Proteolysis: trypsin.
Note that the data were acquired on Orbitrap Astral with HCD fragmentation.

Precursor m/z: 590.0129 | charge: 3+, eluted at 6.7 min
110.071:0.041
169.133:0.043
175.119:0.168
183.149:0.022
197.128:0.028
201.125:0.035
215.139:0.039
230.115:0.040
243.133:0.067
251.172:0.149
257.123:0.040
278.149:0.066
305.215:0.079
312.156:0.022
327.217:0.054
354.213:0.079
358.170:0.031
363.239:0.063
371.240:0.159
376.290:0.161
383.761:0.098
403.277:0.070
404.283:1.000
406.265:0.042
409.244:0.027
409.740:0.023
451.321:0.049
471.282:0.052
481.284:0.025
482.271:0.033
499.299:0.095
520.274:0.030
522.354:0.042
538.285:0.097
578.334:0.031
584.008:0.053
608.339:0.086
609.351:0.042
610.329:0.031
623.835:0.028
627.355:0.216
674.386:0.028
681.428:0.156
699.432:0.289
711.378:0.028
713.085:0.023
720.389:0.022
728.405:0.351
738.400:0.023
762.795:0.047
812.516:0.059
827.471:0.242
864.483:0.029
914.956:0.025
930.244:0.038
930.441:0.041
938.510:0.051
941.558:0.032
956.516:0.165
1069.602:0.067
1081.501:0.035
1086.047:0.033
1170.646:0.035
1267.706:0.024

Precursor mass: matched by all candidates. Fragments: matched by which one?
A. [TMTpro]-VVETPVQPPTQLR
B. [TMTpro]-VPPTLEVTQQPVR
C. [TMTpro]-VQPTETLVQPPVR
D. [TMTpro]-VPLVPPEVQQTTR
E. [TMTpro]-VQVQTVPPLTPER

Candidate B: [TMTpro]-VPPTLEVTQQPVR. Matched b and y ions stand at 2 for A, 14 for B, 3 for C, 3 for D and 2 for E.

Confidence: confident
Peak assignments: 404.28 b1, 728.41 y6, 699.43 b4, 827.47 y7, 627.36 y5, 175.12 y1, 956.52 y8, 376.29 a1, 371.24 y3, 681.43 b4-H2O, 538.29 internal PPTLE, 499.30 y4, 305.22 cleaved tag, 354.21 y3-NH3, 243.13 internal LE, 1069.60 y9, 812.52 b5, 584.01 parent-H2O 3+, 938.51 y8-H2O, 169.13 internal PV-CO, 230.12 internal TQ, 257.12 internal QQ, 215.14 internal TL, 1170.65 y10, 201.13 internal VT, 482.27 y4-NH3, 941.56 b6, 358.17 internal TQQ, 610.33 y5-NH3, 711.38 y6-NH3, 197.13 internal PV, 409.24 internal PPTL, 481.28 y4-H2O, 1267.71 y11